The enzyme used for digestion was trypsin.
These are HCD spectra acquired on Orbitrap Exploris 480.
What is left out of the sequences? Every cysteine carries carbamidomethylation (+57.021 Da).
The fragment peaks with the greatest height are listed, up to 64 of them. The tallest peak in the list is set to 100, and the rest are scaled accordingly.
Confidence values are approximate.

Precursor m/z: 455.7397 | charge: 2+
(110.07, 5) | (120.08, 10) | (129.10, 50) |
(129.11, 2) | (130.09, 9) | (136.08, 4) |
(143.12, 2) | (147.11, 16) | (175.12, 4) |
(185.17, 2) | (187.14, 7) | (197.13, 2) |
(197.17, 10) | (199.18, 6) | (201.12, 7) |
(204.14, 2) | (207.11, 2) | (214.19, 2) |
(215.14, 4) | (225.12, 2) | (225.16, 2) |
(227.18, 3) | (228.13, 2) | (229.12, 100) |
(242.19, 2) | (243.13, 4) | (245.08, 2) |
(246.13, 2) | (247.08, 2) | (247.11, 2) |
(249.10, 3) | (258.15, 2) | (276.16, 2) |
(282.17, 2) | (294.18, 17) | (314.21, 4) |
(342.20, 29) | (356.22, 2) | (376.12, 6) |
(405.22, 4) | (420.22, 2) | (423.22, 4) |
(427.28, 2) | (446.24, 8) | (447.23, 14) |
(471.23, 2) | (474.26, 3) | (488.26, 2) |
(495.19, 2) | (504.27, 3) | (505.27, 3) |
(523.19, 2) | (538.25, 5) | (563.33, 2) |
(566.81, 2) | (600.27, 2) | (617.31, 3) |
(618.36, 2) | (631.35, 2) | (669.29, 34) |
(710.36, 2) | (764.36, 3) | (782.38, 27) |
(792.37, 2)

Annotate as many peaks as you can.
{"120.08": "Imm-F", "129.10": "y1-18", "130.09": "y1-17", "147.11": "y1", "214.19": "a2", "225.16": "b2-17", "242.19": "b2", "294.18": "y2", "376.12": "internal MDE", "405.22": "y3-18", "423.22": "y3", "447.23": "prec-17^2", "471.23": "b4-17", "488.26": "b4", "523.19": "internal MDEF", "538.25": "y4", "600.27": "b5-17", "669.29": "y5", "764.36": "b6", "782.38": "y6"}

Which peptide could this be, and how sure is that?
KIMDEFK
Confidence: very high

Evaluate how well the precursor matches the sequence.
The calculated m/z comes out at 455.7388, for an error of +2.0 ppm.

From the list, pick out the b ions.
b2, b4 and b6.

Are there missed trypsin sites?
Uncut after K1; total 1.